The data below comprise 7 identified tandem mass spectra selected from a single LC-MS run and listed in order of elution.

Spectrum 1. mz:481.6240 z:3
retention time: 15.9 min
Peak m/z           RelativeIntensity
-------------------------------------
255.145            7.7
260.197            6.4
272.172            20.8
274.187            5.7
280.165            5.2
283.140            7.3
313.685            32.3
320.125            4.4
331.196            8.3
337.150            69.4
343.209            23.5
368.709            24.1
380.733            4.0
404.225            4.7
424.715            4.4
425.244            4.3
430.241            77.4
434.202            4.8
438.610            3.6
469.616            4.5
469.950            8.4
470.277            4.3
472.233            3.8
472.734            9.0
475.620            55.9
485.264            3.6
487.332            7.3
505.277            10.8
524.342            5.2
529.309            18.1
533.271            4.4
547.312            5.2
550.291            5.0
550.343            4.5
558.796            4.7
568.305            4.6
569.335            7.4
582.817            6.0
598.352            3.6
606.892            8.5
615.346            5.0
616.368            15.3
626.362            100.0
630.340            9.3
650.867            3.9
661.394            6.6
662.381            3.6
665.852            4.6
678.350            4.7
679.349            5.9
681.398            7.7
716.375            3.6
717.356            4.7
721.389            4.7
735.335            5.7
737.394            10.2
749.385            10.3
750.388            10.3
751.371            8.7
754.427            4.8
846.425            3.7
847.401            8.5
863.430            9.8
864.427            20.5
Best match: ETLKNLKEGAVLK (0.90)
Matched intensity: 15%
Residues whose order the peaks leave open: K4-K7, G9-V11, L12-K13
Interpreted peaks:
260.197  y2
487.332  y5
616.368  y6
550.343  y10++
606.892  y11++
438.610  y12+++
598.352  y6-H2O
568.305  b5-H2O
681.398  b6-H2O
475.620  precursor-H2O+++

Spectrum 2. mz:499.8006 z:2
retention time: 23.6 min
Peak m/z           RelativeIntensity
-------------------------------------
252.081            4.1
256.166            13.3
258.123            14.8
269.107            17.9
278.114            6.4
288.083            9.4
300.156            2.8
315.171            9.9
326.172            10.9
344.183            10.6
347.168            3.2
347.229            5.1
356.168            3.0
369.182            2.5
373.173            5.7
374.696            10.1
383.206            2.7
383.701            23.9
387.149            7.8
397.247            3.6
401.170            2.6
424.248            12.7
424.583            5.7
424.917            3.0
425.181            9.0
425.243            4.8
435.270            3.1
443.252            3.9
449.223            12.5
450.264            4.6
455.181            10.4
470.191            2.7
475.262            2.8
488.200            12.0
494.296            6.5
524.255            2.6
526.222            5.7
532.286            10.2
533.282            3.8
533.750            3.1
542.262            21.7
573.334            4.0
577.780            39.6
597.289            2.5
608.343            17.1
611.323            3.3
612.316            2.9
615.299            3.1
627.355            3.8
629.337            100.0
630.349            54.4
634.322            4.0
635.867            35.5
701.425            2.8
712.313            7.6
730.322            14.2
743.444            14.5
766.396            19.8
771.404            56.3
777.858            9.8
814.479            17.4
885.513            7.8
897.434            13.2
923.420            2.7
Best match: LAALGGEVLR (0.90)
Matched intensity: 15%
Residues whose order the peaks leave open: G6-R10
Interpreted peaks:
573.334  y5
630.349  y6
743.444  y7
814.479  y8
885.513  y9
256.166  b3
Probable co-eluting peptide: IETVGDDIAWMHPGKDGR (4+, m/z 500.00): b3 344.183, y3 347.168, b4 443.252, y4 475.262, y5 532.286, b6 615.299, y6 629.337, b7 730.322, y7 766.396, y8 897.434

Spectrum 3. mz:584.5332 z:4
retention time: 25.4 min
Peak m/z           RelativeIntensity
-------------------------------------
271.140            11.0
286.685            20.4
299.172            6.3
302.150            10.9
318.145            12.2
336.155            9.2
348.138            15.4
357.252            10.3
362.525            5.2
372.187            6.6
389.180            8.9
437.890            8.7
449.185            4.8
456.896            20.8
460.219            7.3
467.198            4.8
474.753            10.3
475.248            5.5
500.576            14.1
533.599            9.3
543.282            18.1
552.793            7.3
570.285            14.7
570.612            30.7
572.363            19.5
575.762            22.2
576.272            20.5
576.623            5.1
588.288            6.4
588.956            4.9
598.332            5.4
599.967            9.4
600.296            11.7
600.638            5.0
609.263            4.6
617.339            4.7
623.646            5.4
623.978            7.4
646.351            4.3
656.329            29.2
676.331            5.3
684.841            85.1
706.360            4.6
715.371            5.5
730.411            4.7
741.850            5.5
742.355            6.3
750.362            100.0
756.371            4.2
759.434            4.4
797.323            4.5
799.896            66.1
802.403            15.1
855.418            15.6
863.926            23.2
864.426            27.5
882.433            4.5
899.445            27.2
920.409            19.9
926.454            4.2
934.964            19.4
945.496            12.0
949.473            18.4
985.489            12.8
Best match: MSFTAAQVMGPEHGGFDGALRR (0.99)
Matched intensity: 71%
Residues whose order the peaks leave open: M1-F3, P11-E12, G14-D17, G18-R22
Interpreted peaks:
572.363  y5
286.685  y5++
474.753  y9++
543.282  y10++
362.525  y10+++
656.329  y12++
437.890  y12+++
684.841  y13++
456.896  y13+++
750.362  y14++
500.576  y14+++
799.896  y15++
533.599  y15+++
863.926  y16++
899.445  y17++
599.967  y17+++
934.964  y18++
623.646  y18+++
985.489  y19++
467.198  b4
609.263  b6
676.331  y13-NH3++
741.850  y14-NH3++
855.418  y16-NH3++
926.454  y18-NH3++
348.138  b3-H2O
449.185  b4-H2O
271.140  int. AAQ
299.172  int. AQV
318.145  int. SFT-H2O
336.155  int. SFT
372.187  int. TAAQ
600.296  y17+++ M+1
623.978  y18+++ M+1
742.355  y14-NH3++ M+1
864.426  y16++ M+1

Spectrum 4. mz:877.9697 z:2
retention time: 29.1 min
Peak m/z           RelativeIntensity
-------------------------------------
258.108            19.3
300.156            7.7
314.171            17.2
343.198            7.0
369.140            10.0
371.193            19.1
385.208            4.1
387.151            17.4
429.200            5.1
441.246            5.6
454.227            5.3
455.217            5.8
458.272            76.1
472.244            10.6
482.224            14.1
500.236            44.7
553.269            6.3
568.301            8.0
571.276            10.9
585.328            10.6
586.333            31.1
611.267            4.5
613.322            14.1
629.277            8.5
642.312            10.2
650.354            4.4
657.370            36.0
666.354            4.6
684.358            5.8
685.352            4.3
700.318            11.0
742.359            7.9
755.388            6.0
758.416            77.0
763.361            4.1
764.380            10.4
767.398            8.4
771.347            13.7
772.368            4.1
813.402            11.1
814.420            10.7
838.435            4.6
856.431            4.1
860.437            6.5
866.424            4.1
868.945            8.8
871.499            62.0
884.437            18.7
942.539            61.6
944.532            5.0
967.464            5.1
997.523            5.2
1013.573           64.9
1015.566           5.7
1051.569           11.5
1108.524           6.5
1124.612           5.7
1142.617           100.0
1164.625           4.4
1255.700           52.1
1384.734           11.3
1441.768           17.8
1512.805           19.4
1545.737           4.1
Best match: IEAGEIEAALTAQPSVR (0.99)
Matched intensity: 80%
Residues whose order the peaks leave open: I1-E2, P14-R17
Interpreted peaks:
458.272  y4
586.333  y5
657.370  y6
758.416  y7
871.499  y8
942.539  y9
1013.573  y10
1142.617  y11
1255.700  y12
1384.734  y13
1441.768  y14
1512.805  y15
314.171  b3
371.193  b4
500.236  b5
613.322  b6
742.359  b7
813.402  b8
884.437  b9
997.523  b10
441.246  y4-NH3
1124.612  y11-H2O
684.358  y13-NH3++
482.224  b5-H2O
866.424  b9-H2O
343.198  a4
472.244  a5
585.328  a6
258.108  int. EAG
300.156  int. GEI
385.208  int. IEAA
387.151  int. EAGE
429.200  int. GEIE

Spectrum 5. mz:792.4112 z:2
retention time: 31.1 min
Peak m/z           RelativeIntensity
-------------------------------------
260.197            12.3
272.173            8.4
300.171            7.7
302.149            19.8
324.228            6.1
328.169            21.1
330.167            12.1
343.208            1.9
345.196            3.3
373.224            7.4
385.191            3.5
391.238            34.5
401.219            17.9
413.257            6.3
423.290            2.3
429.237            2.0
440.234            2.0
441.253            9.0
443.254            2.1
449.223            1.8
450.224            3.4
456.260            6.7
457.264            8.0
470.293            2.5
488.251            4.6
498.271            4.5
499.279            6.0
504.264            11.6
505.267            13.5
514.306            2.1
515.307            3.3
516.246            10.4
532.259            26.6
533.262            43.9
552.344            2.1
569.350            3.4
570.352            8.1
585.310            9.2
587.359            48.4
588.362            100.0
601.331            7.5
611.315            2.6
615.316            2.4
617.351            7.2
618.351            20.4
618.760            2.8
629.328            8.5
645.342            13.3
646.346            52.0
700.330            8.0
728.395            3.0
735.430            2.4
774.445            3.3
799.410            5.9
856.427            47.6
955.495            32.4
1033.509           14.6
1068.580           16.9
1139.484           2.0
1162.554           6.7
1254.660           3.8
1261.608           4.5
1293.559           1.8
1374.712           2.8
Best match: TDLWLVGVDGNAAPR (0.99)
Matched intensity: 25%
Residues whose order the peaks leave open: T1-L3, G10-A12, P14-R15
Interpreted peaks:
272.173  y2
343.208  y3
585.310  y6
700.330  y7
799.410  y8
856.427  y9
955.495  y10
1068.580  y11
1254.660  y12
330.167  b3
516.246  b4
629.328  b5
728.395  b6
611.315  b5-H2O
488.251  a4
601.331  a5
413.257  int. LWL
456.260  int. WLVG

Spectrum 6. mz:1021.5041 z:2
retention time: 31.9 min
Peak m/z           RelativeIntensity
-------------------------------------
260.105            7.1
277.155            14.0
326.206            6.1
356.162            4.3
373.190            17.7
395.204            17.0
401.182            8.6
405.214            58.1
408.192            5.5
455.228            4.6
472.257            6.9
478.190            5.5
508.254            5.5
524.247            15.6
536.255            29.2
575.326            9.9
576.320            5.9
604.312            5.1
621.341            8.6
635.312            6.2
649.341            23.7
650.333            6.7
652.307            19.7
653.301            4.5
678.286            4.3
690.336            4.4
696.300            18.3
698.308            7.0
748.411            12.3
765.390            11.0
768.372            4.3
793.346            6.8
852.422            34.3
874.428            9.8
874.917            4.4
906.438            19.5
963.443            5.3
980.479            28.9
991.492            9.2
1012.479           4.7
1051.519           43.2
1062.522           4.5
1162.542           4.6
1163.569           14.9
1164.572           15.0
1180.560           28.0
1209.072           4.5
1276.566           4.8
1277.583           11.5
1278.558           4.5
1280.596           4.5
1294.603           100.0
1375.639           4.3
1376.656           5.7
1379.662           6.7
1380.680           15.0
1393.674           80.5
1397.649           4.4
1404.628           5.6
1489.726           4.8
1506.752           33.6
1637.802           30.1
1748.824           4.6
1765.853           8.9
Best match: YIQMLVNEAQSLQEYGR (0.99)
Matched intensity: 75%
Residues whose order the peaks leave open: Y1-I2, Y15-R17
Interpreted peaks:
395.204  y3
524.247  y4
652.307  y5
765.390  y6
852.422  y7
980.479  y8
1051.519  y9
1180.560  y10
1294.603  y11
1393.674  y12
1506.752  y13
1637.802  y14
1765.853  y15
277.155  b2
405.214  b3
536.255  b4
649.341  b5
748.411  b6
991.492  b8
1062.522  b9
1162.542  y10-H2O
1277.583  y11-NH3
1376.656  y12-NH3
1489.726  y13-NH3
1748.824  y15-NH3
874.428  y15-H2O++
874.917  y15-NH3++
621.341  a5
260.105  int. QM
373.190  int. IQM
472.257  int. QMLV
478.190  int. QEYG

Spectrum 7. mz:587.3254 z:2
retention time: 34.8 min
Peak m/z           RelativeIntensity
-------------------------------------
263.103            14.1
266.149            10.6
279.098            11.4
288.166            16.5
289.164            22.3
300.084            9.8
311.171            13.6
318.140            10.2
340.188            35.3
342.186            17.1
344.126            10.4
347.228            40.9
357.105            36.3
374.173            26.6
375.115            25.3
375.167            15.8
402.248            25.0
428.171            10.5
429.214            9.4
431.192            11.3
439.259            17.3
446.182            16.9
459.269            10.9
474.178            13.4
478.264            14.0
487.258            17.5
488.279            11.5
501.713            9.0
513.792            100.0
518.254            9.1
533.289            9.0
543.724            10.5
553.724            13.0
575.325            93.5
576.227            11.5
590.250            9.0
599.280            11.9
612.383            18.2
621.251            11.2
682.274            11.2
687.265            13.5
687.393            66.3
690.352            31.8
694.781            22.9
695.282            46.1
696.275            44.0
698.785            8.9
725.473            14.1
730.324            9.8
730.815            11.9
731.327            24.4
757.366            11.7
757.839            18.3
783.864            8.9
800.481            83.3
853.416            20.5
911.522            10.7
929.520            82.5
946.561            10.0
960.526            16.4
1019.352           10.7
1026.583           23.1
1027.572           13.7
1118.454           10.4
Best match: FPELVWLNR (0.99)
Matched intensity: 36%
Residues whose order the peaks leave open: V5-W6, N8-R9
Interpreted peaks:
289.164  y2
402.248  y3
687.393  y5
800.481  y6
929.520  y7
1026.583  y8
513.792  y8++
374.173  b3
487.258  b4
911.522  y7-H2O
340.188  int. PEL
439.259  int. PELV

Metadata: This sample is of Myxococcus xanthus DK 1622 origin. The sample: strain: DK1622 background; material: cells. The peptides come from proteins digested with trypsin. MS/MS on Orbitrap Exploris 480, fragmentation by HCD.